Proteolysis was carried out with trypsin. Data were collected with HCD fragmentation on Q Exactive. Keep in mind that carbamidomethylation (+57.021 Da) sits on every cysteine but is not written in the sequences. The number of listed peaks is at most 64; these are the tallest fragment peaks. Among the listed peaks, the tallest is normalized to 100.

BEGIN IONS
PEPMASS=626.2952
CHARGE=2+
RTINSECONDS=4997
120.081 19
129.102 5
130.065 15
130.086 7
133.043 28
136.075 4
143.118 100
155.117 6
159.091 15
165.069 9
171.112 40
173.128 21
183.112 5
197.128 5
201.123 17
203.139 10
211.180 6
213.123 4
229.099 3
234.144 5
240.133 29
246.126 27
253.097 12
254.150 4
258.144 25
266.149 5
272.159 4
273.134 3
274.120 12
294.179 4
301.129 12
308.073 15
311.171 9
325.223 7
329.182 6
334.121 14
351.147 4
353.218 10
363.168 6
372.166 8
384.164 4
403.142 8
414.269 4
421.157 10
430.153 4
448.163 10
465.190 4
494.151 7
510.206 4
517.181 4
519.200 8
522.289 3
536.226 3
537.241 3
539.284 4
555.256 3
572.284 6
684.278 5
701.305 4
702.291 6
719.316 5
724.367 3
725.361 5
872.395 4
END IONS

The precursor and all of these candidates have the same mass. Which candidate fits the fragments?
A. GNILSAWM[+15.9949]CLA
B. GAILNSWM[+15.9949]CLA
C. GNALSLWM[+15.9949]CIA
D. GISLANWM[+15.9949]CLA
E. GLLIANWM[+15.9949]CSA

D, peptide GISLANWM[+15.9949]CLA. Matching b and y ions: 3 for A, 3 for B, 3 for C, 5 for D and 1 for E.

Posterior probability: 99%
Marked peaks: {"imm. C(cam)": 133.043, "a2": 143.118, "imm. W": 159.091, "b2": 171.112, "y2": 203.139, "b3-H2O": 240.133, "int. SLA-H2O": 254.150, "b3": 258.144, "int. SLA": 272.159, "b4-H2O": 353.218, "y3": 363.168, "int. ANW": 372.166, "int. M[+15.9949]CL": 421.157, "int. NWM[+15.9949]": 448.163, "int. WM[+15.9949]C": 494.151, "y4": 510.206, "int. ANWM[+15.9949]": 519.200, "b6-NH3": 539.284, "b7-NH3": 725.361, "b8-NH3": 872.395}